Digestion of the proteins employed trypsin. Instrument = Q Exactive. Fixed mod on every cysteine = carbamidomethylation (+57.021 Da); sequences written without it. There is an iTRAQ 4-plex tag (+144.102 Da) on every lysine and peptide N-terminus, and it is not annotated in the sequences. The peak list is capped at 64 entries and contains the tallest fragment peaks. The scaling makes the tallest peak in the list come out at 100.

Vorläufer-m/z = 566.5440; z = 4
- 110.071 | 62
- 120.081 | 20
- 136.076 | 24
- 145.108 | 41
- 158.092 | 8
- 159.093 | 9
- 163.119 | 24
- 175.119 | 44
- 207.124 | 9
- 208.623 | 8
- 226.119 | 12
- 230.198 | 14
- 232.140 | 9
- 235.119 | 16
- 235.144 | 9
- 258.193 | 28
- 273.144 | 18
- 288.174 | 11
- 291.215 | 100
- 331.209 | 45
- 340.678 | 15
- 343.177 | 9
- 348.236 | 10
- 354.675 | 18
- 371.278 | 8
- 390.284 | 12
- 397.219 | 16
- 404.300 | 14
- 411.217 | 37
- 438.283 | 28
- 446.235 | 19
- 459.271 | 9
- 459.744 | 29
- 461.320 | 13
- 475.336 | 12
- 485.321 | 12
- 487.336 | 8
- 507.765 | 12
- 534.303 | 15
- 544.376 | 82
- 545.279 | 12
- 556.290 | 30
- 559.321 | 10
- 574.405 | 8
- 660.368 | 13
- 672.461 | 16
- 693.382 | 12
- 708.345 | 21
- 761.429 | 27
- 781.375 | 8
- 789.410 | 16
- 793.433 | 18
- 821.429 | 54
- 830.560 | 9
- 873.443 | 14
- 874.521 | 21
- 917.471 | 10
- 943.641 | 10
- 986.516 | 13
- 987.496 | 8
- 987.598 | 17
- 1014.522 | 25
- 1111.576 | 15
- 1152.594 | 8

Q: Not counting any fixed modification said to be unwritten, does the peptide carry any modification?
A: No, none.

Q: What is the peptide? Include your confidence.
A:
* RDEYLPPHPPQETLDVGR | near certain, 99%

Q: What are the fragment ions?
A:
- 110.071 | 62 [immonium H]
- 120.081 | 20 [unassigned]
- 136.076 | 24 [immonium Y]
- 145.108 | 41 [intact tag]
- 158.092 | 8 [y1-NH3]
- 159.093 | 9 [unassigned]
- 163.119 | 24 [unassigned]
- 175.119 | 44 [y1]
- 207.124 | 9 [int(PH-CO)]
- 208.623 | 8 [b2^2+]
- 226.119 | 12 [int(PQ)]
- 230.198 | 14 [unassigned]
- 232.140 | 9 [y2]
- 235.119 | 16 [int(PH)]
- 235.144 | 9 [unassigned]
- 258.193 | 28 [unassigned]
- 273.144 | 18 [b3^2+]
- 288.174 | 11 [unassigned]
- 291.215 | 100 [unassigned]
- 331.209 | 45 [y3]
- 340.678 | 15 [unassigned]
- 343.177 | 9 [unassigned]
- 348.236 | 10 [unassigned]
- 354.675 | 18 [b4^2+]
- 371.278 | 8 [unassigned]
- 390.284 | 12 [unassigned]
- 397.219 | 16 [unassigned]
- 404.300 | 14 [unassigned]
- 411.217 | 37 [b5^2+]
- 438.283 | 28 [unassigned]
- 446.235 | 19 [y4]
- 459.271 | 9 [unassigned]
- 459.744 | 29 [b6^2+]
- 461.320 | 13 [unassigned]
- 475.336 | 12 [unassigned]
- 485.321 | 12 [unassigned]
- 487.336 | 8 [unassigned]
- 507.765 | 12 [y9^2+]
- 534.303 | 15 [unassigned]
- 544.376 | 82 [unassigned]
- 545.279 | 12 [b3]
- 556.290 | 30 [y10^2+]
- 559.321 | 10 [y5]
- 574.405 | 8 [unassigned]
- 660.368 | 13 [y6]
- 672.461 | 16 [unassigned]
- 693.382 | 12 [unassigned]
- 708.345 | 21 [b4]
- 761.429 | 27 [unassigned]
- 781.375 | 8 [unassigned]
- 789.410 | 16 [y7]
- 793.433 | 18 [a5]
- 821.429 | 54 [b5]
- 830.560 | 9 [unassigned]
- 873.443 | 14 [unassigned]
- 874.521 | 21 [unassigned]
- 917.471 | 10 [y8]
- 943.641 | 10 [unassigned]
- 986.516 | 13 [unassigned]
- 987.496 | 8 [unassigned]
- 987.598 | 17 [unassigned]
- 1014.522 | 25 [y9]
- 1111.576 | 15 [y10]
- 1152.594 | 8 [b8]

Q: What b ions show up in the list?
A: b2, b3, b4, b5, b6 and b8.

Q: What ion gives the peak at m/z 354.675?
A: Peak at m/z 354.675, assigned b4^2+: the first 4 residues (RDEY), charge 2+.